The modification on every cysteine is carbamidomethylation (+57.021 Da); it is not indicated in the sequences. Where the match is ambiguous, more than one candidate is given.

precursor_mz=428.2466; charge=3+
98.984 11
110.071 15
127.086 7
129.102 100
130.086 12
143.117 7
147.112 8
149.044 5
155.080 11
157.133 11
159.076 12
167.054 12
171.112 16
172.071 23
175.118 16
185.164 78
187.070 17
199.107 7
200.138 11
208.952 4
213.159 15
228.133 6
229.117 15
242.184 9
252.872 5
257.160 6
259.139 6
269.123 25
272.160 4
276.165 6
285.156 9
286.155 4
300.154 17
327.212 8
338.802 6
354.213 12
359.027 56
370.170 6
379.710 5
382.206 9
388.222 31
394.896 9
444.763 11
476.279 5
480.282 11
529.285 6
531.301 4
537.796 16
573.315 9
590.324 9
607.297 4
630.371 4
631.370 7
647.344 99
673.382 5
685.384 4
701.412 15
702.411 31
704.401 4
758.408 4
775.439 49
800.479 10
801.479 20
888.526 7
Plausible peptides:
- TPGNIVAVRPMK [0.90]
Calculated monoisotopic mass: 1281.7227 Da
Precursor mass error: -3.7 ppm
Order not shown by the fragments: T1-P2, G3-N4, R9-M11
Peak identities:
129.102: y1-H2O
130.086: y1-NH3
147.112: y1
171.112: a2
199.107: b2
228.133: a3
370.170: b4
531.301: y4
630.371: y5
701.412: y6
800.479: y7

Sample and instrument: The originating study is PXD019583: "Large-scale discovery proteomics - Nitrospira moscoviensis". Sample species: Nitrospira moscoviensis. Sample details: run type: fraction series; strain: M-1; genome: NZ_CP011801.1; material: cells; medium: NOB mineral salts medium with nitrite; setting: membrane bioreactor, steady state; extract: soluble protein fraction, high pH reversed-phase fractionated; fraction: high pH fraction 6. The digesting enzyme was trypsin. Instrument for these spectra: Q Exactive.